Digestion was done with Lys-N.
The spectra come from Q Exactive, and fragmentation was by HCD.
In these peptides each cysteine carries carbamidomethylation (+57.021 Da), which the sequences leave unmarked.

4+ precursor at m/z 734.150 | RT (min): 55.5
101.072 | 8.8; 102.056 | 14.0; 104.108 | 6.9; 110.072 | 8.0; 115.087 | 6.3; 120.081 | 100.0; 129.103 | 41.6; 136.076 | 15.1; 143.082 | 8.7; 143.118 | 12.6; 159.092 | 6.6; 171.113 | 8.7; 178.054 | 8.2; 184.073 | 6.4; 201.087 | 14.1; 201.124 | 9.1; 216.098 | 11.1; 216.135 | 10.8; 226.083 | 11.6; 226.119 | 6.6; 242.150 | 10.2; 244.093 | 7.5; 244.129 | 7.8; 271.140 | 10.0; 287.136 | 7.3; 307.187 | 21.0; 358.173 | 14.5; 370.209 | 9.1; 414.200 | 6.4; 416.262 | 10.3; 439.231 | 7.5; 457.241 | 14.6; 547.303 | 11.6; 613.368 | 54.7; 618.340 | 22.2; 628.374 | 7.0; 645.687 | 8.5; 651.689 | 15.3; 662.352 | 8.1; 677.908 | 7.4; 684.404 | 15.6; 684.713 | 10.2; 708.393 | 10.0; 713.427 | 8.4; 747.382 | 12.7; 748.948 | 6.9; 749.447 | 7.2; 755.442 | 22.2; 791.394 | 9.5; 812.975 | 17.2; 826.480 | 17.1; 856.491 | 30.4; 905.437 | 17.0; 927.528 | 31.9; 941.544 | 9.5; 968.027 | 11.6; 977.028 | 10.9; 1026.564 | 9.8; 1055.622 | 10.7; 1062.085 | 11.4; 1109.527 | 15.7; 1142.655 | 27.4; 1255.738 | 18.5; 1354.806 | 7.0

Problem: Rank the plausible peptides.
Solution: KDLSFAENFGLSGAAAVISKTAAAPIERV, probability 99%

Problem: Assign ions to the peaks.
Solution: imm(E) 102.056, internal AA-CO 115.087, imm(F) 120.081, internal AA 143.082, internal GL-CO 143.118, internal GL 171.113, internal AE 201.087, internal LS 201.124, internal SGA 216.098, a2 216.135, internal EN-H2O 226.083, b2-H2O 226.119, internal AAV 242.150, internal EN 244.093, b2 244.129, internal GAAA 271.140, internal SGAA 287.136, y5 2+ 307.187, y5 613.368, y12 2+ 628.374, b6 662.352, y13 2+ 677.908, y6 684.404, y14 2+ 713.427, y15 2+ 748.948, y15 2+ isotope 749.447, y7 755.442, b7 791.394, y17 2+ 812.975, y8 826.480, y18 2+ 856.491, b8 905.437, y9 927.528, y20 2+ 941.544, y10 1055.622, b10 1109.527, y11 1142.655, y12 1255.738, y13 1354.806

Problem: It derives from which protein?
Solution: ADP/ATP translocase (BOX15_Mlig015634g1, A0A267FYQ0), residues 9 to 37.

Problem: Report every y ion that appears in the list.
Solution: y5, y6, y7, y8, y9, y10, y11, y12, y13, y14, y15, y17, y18 and y20.